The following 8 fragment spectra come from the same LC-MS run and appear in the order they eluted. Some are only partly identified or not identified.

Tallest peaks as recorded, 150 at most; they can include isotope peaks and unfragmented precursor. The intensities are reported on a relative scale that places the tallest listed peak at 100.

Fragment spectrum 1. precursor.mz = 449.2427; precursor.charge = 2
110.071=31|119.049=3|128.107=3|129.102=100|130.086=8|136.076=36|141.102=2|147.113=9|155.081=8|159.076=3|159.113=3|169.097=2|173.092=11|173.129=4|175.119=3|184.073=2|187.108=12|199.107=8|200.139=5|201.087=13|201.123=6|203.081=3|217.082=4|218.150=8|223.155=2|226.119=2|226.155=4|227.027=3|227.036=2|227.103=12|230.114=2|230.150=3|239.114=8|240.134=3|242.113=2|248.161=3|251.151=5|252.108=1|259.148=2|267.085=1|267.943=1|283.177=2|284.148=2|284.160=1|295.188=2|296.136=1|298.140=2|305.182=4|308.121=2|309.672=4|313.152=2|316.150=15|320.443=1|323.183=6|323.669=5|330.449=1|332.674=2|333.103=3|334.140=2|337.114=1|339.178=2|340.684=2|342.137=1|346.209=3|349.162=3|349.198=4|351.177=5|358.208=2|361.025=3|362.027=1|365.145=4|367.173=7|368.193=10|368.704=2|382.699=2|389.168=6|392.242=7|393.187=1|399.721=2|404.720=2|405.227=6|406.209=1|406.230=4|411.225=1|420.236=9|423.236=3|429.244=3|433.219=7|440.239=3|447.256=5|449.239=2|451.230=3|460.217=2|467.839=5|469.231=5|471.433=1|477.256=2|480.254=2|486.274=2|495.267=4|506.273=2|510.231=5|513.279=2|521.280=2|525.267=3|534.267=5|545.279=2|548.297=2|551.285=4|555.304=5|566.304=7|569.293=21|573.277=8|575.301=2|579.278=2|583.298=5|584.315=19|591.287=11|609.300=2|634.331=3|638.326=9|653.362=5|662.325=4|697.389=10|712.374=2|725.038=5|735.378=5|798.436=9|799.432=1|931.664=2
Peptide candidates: {"EAIHTGAKA": 0.95}
Fragment assignments:
110.07 → imm H
173.09 → a2
200.14 → y2-H2O
201.09 → b2
201.12 → y2-NH3
218.15 → y2
226.12 → b4^2+
230.11 → internal-TGA
284.15 → y6-NH3^2+
296.14 → internal-HTG
346.21 → y4
358.21 → internal-TGAK
367.17 → internal-HTGA
404.72 → b8^2+
423.24 → a4
429.24 → y5-H2O
433.22 → b4-H2O
440.24 → precursor-H2O^2+
447.26 → y5
451.23 → b4
534.27 → b5-H2O
566.30 → y6-H2O
584.32 → y6
591.29 → b6-H2O
609.30 → b6
662.33 → b7-H2O

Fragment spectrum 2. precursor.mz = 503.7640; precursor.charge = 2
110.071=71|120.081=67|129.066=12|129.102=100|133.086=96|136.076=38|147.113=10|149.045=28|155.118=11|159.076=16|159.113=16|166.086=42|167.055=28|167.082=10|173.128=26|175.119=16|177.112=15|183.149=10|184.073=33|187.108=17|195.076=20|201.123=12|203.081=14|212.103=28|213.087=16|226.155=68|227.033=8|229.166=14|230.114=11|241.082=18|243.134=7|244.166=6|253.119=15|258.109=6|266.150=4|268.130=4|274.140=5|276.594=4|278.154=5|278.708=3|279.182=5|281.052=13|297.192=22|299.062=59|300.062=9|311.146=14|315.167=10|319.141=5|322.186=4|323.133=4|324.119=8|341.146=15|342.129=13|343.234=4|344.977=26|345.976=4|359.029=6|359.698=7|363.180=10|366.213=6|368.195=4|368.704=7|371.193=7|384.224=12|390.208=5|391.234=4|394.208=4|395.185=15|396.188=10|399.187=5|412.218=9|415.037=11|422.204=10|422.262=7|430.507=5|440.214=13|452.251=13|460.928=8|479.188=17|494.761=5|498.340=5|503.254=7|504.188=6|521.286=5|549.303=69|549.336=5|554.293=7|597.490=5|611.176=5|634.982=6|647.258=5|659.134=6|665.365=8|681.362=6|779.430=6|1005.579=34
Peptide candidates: {"QETVPKASF": 0.90}
Fragment assignments:
120.08 → imm F
166.09 → y1
230.11 → a2
241.08 → b2-NH3
253.12 → y2
258.11 → b2
266.15 → y5-H2O^2+
297.19 → internal-PKA
341.15 → b3-H2O
342.13 → b3-NH3
368.70 → b7-H2O^2+
384.22 → internal-PKAS
412.22 → b8-H2O^2+
440.21 → b4-H2O
452.25 → y4
494.76 → precursor-H2O^2+
549.30 → y5
665.37 → b6-H2O

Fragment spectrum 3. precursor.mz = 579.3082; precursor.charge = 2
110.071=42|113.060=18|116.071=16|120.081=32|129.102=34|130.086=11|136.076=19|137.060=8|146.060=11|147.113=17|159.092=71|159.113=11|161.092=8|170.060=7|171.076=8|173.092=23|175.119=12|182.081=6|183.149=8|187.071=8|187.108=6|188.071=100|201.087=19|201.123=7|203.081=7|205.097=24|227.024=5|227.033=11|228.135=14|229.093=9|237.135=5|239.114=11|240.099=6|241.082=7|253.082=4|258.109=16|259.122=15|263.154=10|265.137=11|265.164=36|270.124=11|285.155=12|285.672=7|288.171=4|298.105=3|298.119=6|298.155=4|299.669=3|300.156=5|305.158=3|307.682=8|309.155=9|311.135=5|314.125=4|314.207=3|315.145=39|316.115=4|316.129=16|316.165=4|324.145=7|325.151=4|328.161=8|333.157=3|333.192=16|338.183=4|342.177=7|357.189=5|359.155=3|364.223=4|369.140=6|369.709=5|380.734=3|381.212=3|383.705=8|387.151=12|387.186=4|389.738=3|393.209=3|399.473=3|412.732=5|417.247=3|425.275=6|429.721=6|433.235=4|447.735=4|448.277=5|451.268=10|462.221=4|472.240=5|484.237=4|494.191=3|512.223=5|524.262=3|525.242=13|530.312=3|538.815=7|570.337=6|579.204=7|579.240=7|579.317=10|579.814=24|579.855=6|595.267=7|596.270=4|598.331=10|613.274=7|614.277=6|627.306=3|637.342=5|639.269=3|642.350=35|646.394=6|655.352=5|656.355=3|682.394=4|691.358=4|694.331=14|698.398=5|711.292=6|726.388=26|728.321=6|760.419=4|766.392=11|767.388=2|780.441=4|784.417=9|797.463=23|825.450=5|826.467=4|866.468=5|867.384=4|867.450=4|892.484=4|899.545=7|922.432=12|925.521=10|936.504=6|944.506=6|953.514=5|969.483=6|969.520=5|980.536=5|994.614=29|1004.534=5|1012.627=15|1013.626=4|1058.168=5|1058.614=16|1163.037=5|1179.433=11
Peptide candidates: {"AERQLQVQW": 0.95}
Fragment assignments:
159.09 → imm W
173.09 → a2
201.09 → b2
205.10 → y1
299.67 → b5^2+
315.15 → y2-H2O
316.13 → y2-NH3
333.16 → y2
357.19 → b3
570.34 → a5
598.33 → b5
698.40 → a6
726.39 → b6
797.46 → a7
825.45 → b7
925.52 → a8
953.51 → b8
Looks chimeric with: AEGEINNVQW, charge 2, m/z 580.27; its peaks: b3 258.11, b4 387.15, b6 614.28, b7 728.32

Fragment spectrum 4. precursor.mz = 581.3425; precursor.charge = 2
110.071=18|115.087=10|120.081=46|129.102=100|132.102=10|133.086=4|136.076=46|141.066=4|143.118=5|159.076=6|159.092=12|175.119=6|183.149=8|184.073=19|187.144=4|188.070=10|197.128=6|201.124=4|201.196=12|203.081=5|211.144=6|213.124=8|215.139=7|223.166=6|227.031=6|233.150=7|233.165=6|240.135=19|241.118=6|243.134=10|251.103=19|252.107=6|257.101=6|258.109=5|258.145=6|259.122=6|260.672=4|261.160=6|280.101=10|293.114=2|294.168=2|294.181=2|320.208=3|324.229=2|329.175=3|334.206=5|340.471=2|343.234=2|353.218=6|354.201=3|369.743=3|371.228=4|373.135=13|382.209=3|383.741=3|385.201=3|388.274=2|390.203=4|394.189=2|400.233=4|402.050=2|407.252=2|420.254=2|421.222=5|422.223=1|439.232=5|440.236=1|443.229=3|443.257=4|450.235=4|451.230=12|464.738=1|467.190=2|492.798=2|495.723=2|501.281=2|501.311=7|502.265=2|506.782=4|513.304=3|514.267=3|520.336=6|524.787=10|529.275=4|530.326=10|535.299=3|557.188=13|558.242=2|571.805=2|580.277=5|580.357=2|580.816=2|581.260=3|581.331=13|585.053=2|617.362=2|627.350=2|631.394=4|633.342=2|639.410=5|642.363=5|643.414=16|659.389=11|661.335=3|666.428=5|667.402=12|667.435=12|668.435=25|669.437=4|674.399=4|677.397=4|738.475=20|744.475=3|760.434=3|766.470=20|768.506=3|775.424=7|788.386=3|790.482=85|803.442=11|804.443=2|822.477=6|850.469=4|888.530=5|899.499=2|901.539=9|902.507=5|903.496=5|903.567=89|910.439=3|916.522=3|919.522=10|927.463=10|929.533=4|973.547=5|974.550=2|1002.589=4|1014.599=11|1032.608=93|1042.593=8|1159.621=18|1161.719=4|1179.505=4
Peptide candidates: {"HRLIFVYTL": 0.65, "other": 0.35}
Fragment assignments:
110.07 → imm H
120.08 → imm F
132.10 → y1
136.08 → imm Y
215.14 → y2-H2O
233.15 → y2
260.67 → b4^2+
294.17 → b2
334.21 → b5^2+
383.74 → b6^2+
407.25 → b3
520.34 → b4
639.41 → a5
667.40 → b5
738.48 → a6
766.47 → b6
901.54 → a7
929.53 → b7
Looks chimeric with: KEIFLRELI, charge 2, m/z 580.86; its peaks: b2 258.15, b3 371.23, y4 530.33, y5 643.41, y6 790.48, y7 903.57, b7 916.52, y8 1032.61

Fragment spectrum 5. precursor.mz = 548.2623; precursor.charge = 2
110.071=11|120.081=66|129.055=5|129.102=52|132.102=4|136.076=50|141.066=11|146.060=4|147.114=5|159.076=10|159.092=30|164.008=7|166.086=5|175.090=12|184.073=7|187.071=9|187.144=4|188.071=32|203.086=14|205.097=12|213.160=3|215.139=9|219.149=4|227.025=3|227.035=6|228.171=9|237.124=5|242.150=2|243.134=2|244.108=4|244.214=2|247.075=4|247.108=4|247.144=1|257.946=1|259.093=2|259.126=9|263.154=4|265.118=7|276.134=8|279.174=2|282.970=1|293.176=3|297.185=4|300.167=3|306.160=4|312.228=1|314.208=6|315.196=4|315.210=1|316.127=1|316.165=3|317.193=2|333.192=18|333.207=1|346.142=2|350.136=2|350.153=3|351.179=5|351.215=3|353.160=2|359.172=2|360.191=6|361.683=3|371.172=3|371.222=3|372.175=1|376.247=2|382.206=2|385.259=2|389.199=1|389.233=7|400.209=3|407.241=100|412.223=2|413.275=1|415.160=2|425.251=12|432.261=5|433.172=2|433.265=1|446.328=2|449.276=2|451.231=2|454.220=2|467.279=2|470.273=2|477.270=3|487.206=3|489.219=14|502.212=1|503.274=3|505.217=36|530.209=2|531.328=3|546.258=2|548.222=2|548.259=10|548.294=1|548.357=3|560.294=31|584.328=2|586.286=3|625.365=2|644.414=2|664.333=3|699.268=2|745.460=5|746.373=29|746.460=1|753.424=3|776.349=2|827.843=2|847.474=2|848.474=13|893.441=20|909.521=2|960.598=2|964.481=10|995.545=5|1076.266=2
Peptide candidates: {"MAFWGWRAA": 0.98}
Fragment assignments:
120.08 → imm F
159.09 → imm W
175.09 → a2
203.09 → b2
300.17 → y3-NH3
317.19 → y3
350.15 → b3
400.21 → internal-GWR
503.27 → y4
548.26 → precursor^2+
560.29 → y5
586.29 → internal-WGWR
746.37 → y6
893.44 → y7
964.48 → y8
Looks chimeric with: GEYTLVVKW, charge 2, m/z 547.80; its peaks: b2 187.07, y1 205.10, y2 333.19, b3 350.14, y3 432.26, y4 531.33, y5 644.41, y6 745.46

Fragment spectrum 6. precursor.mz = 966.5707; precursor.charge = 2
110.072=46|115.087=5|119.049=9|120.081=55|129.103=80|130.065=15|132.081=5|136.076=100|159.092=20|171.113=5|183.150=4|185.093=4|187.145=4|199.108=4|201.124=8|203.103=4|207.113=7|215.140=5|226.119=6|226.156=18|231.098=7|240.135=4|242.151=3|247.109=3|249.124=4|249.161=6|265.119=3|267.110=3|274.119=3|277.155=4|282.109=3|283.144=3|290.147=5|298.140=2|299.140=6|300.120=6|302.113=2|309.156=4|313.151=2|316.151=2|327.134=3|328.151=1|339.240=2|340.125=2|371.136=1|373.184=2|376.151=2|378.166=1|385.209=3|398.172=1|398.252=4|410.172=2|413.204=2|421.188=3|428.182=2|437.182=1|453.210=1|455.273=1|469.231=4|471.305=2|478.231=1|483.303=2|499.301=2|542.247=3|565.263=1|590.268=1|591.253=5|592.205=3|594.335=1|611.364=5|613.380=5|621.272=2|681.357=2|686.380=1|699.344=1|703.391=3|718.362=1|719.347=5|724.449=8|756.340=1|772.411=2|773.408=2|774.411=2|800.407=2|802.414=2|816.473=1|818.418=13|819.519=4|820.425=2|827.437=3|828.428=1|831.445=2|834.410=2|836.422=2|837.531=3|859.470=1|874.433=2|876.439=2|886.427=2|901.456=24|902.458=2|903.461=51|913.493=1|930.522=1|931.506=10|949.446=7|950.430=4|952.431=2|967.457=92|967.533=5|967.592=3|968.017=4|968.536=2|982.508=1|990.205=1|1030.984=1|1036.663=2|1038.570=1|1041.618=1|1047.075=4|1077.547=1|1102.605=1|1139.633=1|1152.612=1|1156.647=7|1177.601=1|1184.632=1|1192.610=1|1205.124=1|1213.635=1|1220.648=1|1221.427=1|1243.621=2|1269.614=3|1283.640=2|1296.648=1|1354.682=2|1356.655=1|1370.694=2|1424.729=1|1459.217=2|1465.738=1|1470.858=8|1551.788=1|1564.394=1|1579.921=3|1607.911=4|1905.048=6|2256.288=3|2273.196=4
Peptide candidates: unidentified

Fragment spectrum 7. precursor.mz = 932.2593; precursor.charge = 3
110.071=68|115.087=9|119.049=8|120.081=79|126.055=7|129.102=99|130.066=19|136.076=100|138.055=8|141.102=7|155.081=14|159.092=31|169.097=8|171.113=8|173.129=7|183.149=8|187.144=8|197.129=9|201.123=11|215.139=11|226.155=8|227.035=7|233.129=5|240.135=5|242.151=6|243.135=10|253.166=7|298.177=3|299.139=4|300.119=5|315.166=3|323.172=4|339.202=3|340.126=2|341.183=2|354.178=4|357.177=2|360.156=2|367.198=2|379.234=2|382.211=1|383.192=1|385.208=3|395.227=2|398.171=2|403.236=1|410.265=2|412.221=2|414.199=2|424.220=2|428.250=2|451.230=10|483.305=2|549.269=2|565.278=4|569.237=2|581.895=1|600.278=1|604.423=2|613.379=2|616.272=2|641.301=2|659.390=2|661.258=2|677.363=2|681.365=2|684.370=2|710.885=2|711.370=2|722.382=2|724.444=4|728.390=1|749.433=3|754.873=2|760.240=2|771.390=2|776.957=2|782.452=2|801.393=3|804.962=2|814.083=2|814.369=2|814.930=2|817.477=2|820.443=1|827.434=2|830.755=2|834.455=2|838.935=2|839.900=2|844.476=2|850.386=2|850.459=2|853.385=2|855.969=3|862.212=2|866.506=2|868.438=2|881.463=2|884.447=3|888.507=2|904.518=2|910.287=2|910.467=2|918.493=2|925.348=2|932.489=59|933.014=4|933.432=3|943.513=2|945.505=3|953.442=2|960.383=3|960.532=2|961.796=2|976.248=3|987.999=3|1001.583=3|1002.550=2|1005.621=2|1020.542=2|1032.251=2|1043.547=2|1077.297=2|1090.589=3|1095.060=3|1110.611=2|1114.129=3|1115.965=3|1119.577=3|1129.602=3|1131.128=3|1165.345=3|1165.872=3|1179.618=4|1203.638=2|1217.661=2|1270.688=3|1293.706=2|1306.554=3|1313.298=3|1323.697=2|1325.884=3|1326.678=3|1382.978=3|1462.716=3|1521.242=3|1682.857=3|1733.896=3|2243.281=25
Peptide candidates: none found

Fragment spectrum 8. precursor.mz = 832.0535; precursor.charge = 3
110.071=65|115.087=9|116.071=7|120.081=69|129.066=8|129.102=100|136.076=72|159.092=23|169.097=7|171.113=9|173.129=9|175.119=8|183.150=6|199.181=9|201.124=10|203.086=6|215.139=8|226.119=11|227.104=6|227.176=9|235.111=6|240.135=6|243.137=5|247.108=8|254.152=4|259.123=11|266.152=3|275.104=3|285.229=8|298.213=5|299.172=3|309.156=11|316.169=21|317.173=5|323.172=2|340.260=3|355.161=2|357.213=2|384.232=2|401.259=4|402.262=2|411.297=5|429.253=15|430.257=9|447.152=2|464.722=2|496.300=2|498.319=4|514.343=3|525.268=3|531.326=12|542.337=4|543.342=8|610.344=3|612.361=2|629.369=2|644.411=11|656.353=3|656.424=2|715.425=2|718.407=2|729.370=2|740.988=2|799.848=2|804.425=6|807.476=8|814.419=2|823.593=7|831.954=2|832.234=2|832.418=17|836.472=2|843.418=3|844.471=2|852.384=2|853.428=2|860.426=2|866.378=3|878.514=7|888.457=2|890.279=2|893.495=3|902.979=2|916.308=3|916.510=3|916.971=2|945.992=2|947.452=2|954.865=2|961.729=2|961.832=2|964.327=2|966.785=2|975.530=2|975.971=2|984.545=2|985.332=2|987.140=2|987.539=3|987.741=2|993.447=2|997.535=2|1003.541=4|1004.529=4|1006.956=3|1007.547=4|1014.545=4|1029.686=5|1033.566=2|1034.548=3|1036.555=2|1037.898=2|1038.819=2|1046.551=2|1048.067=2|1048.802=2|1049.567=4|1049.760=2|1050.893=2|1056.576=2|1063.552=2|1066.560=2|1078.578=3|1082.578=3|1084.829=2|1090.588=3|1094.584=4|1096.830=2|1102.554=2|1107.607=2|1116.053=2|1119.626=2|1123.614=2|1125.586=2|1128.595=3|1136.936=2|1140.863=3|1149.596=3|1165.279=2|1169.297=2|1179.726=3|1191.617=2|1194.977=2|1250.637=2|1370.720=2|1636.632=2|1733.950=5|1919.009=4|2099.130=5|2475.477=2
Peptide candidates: no peptide assigned

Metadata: This one is from Homo sapiens. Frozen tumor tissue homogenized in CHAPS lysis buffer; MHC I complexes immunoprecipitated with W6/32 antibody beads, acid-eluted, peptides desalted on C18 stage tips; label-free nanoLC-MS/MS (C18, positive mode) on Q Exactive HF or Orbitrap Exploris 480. Recorded for this sample: material: lung tumor tissue; clinical group: non-small cell lung carcinoma; extract: MHC class I immunoprecipitation (W6/32), eluted peptides. Which protease was used? None; the peptides were measured undigested.